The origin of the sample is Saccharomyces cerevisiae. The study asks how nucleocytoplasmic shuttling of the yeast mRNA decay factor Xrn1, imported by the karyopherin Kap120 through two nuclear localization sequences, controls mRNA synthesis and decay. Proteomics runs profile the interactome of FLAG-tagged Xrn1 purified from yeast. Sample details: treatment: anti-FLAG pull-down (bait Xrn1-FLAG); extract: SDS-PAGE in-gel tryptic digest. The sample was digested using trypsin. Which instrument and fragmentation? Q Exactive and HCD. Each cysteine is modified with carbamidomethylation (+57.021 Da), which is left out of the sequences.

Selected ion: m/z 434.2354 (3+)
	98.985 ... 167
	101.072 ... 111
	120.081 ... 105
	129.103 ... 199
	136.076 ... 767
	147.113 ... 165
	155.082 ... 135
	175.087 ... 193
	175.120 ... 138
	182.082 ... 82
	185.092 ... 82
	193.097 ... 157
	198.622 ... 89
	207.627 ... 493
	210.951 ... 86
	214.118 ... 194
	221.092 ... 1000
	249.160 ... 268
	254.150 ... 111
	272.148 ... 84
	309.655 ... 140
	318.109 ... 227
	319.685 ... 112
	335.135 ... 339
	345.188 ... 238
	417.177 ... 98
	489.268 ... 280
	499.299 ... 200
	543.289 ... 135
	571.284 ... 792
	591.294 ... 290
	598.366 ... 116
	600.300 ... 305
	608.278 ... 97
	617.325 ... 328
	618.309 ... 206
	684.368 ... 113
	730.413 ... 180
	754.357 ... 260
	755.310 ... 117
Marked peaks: 147.113 is y1 +K, 489.268 is y4 +DNL, 617.325 is y5 +Q, 730.413 is y6 +L, 345.188 is b3 +TRS, 571.284 is b5 +PE, 684.368 is b6 +L, 129.103 is y1-H2O, 600.300 is y5-NH3, 543.289 is a5, 101.072 is Q immonium
Possible peptides:
  TRSPELQDNLK, confident
Chemical formula: C54H93N17O20 | Theoretical neutral mass: 1299.6783 Da | Mass error: +4.7 ppm | Matched intensity: 31% | Protein match: Meiotic sister-chromatid recombination protein 3 (MSC3, Q05812) | Position in protein: 646-656 | Residues the ladder does not order: T1-S3, P4-E5, D8-L10